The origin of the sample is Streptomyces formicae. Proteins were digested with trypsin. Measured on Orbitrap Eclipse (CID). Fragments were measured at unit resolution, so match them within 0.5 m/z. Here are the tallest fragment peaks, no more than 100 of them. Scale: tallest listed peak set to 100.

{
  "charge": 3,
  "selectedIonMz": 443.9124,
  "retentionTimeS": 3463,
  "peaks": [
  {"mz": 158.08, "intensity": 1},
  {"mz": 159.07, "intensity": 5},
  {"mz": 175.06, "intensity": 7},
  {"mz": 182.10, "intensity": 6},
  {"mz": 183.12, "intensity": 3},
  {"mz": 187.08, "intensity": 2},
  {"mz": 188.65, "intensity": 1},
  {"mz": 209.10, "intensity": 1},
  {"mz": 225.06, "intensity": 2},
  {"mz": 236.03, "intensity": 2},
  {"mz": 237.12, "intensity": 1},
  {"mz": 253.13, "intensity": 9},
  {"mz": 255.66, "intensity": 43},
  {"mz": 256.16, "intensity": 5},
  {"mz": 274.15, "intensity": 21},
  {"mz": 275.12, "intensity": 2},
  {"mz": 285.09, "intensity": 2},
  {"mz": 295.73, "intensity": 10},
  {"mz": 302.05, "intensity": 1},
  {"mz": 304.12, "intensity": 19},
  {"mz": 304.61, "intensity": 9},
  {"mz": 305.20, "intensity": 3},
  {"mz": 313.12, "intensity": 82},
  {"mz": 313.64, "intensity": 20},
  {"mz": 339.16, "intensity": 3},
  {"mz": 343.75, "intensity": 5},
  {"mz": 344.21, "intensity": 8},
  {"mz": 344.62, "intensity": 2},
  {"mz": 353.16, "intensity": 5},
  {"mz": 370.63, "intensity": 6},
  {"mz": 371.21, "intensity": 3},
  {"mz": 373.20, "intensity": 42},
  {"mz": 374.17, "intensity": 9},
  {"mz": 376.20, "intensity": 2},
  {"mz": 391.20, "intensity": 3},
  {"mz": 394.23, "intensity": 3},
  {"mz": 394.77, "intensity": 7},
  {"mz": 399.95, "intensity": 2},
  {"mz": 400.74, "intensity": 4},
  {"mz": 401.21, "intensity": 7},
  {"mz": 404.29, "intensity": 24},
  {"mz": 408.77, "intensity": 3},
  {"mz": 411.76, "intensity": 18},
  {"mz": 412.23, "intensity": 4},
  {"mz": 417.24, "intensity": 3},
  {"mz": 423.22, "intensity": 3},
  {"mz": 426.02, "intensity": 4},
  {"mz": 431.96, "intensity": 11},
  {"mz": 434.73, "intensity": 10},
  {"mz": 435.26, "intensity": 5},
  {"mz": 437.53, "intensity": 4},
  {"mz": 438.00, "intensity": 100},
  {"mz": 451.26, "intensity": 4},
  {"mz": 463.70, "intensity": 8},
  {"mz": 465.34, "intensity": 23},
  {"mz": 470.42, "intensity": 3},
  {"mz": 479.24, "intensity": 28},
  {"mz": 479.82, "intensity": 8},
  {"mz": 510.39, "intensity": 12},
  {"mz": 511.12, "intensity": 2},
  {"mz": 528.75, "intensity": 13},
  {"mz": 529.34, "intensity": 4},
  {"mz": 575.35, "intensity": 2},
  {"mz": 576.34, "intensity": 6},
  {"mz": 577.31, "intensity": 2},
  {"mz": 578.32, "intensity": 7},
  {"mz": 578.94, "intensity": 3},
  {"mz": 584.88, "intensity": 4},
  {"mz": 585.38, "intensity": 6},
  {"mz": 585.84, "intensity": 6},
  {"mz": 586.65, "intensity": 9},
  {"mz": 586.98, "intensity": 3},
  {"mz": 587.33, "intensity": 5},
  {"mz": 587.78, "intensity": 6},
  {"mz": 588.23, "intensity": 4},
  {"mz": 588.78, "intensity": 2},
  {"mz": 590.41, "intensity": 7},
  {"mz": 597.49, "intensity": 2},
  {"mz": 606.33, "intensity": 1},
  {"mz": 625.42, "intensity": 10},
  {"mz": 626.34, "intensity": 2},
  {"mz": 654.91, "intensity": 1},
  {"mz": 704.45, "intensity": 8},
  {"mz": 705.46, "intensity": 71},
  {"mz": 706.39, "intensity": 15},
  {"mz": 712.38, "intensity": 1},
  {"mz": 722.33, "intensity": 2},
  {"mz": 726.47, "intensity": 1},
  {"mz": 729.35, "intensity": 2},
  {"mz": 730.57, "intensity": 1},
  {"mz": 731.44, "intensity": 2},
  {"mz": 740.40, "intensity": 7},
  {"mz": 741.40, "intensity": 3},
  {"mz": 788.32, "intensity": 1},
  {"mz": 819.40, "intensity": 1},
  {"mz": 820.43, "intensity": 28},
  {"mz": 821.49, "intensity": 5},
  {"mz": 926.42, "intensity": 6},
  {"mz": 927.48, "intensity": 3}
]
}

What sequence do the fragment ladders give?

The neutral mass calculated from the precursor m/z 443.9124 and charge 3+ is 1328.715 Da.

The y ions, taken from the C-terminus, build up from water plus a proton (19.018):
y1 175.06: +156.04 = R
y2 274.15: +99.09 = V
y3 373.20: +99.05 = V
y4 510.39: +137.19 = H
y5 625.42: +115.03 = D
y6 740.40: +114.98 = D
y7 926.42: +186.02 = W
Subtract the last y ion from the whole peptide (MH+): 403.30 = V with the terminal +304.21

b series, N-terminal end first, starting from the mass of a proton (1.007):
b1 404.29: +403.28 = V with the terminal +304.21
b2 590.41: +186.12 = W
b3 705.46: +115.05 = D
b4 820.43: +114.97 = D

Peptide: (+304.21)-VWDDHVVR | calculated mass: 1328.716 Da.

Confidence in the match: confident, 99%
Annotation: {"W immonium": 159.07, "y1": 175.06, "y4++": 255.66, "y2": 274.15, "b2++": 295.73, "y5++": 313.12, "y3": 373.20, "y3 13C": 374.17, "b1": 404.29, "precursor-H2O+++": 438.00, "b5++": 479.24, "y4": 510.39, "b6++": 528.75, "b2": 590.41, "y5": 625.42, "y5 13C": 626.34, "b3": 705.46, "b3 13C": 706.39, "y6": 740.40, "y6 13C": 741.40, "b4": 820.43, "b4 13C": 821.49, "y7": 926.42, "y7 13C": 927.48}